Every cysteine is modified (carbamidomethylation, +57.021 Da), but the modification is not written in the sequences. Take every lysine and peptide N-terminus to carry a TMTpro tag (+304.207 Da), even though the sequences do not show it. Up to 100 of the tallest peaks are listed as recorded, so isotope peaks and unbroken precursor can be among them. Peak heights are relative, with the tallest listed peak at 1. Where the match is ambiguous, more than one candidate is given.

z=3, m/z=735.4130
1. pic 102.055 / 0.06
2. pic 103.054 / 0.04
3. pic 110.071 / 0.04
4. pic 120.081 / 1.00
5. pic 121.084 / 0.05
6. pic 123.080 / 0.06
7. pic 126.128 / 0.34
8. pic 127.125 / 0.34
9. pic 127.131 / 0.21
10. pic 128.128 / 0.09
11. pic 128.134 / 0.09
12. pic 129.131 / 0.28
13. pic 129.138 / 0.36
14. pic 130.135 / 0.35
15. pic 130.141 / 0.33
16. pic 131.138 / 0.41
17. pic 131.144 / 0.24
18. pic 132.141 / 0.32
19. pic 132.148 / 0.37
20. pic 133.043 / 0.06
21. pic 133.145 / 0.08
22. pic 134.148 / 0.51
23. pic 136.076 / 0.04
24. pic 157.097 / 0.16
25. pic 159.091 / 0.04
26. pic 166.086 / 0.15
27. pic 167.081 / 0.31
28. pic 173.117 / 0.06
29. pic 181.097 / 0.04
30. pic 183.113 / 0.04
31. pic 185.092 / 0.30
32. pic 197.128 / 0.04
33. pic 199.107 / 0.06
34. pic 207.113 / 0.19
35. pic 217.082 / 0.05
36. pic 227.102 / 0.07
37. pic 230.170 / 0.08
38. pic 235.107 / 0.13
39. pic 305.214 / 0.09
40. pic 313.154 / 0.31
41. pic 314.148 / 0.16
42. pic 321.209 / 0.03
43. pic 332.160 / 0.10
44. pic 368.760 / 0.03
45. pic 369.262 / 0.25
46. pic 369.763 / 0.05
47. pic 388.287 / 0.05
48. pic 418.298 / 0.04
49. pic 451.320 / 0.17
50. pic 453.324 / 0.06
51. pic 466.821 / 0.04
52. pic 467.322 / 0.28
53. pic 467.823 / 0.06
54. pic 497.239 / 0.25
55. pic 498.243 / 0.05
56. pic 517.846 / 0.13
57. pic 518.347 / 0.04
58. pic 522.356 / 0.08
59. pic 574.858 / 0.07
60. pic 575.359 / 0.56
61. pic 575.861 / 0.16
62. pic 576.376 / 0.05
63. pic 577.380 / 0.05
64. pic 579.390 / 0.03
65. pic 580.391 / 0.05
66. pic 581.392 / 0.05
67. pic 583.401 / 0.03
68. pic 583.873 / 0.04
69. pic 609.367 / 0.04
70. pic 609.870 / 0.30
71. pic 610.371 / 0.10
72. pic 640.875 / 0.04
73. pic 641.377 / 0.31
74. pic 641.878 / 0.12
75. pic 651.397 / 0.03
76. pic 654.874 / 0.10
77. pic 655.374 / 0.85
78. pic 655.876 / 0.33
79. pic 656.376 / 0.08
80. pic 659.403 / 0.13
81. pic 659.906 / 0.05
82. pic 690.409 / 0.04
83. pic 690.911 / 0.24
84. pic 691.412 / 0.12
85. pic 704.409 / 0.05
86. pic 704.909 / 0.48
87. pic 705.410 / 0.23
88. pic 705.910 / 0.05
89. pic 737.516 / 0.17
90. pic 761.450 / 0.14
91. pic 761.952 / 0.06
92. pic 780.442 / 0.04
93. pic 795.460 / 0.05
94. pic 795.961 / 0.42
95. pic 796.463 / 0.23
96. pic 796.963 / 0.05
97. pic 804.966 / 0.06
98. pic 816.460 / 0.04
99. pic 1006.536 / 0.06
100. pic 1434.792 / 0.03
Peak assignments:
166.09 → y1 +F
313.15 → y2 +F
497.24 → y4 +PS
737.52 → b1 +K
369.26 → b1(2+)
467.32 → b3(2+) +PV
517.85 → b4(2+) +T
575.36 → b5(2+) +D
655.37 → b6(2+) +C
704.91 → b7(2+) +V
761.45 → b8(2+) +I
804.97 → b9(2+) +S
795.96 → b9-H2O(2+)
157.10 → internal-PS-CO
167.08 → internal-PS-H2O
185.09 → internal-PS
197.13 → internal-PV
207.11 → internal-SF-CO
217.08 → internal-TD
235.11 → internal-SF
314.15 → internal-PSF-H2O
332.16 → internal-PSF
120.08 → F immonium
133.04 → C(cam) immonium
305.21 → tag ion
126.13 → tag reporter
127.13 → tag reporter
127.13 → tag reporter
128.13 → tag reporter
128.13 → tag reporter
129.13 → tag reporter
129.14 → tag reporter
130.14 → tag reporter
130.14 → tag reporter
131.14 → tag reporter
131.14 → tag reporter
132.14 → tag reporter
132.15 → tag reporter
133.15 → tag reporter
134.15 → tag reporter
121.08 → F immonium iso1
369.76 → b1(2+) iso1
467.82 → b3(2+) iso1
498.24 → y4 iso1
518.35 → b4(2+) iso1
575.86 → b5(2+) iso1
655.88 → b6(2+) iso1
656.38 → b6(2+) iso2
705.41 → b7(2+) iso1
705.91 → b7(2+) iso2
761.95 → b8(2+) iso1
796.46 → b9-H2O(2+) iso1
796.96 → b9-H2O(2+) iso2
Possible sequences: {"KPVTDCVISVPSFF": 0.99}
Formula: C90[13C]14H164N18[15N]4O27S | Theoretical neutral mass: 2203.2208 Da | Bonds covered: 11 of 13 | From protein: Heat shock protein 105 kDa (HSPH1, Q92598) | Location: 135-148 | Taxon: Homo sapiens | Observed mass: 2203.217 Da | Order not fixed by the main ion series: P2-V3, P11-S12

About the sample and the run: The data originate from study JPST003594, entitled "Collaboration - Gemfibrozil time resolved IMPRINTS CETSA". The origin of the sample is Homo sapiens. Recorded for this sample: strain: PC3; fraction: 18. Digestion enzyme: trypsin. MS2 spectra: HCD, acquired on Q Exactive.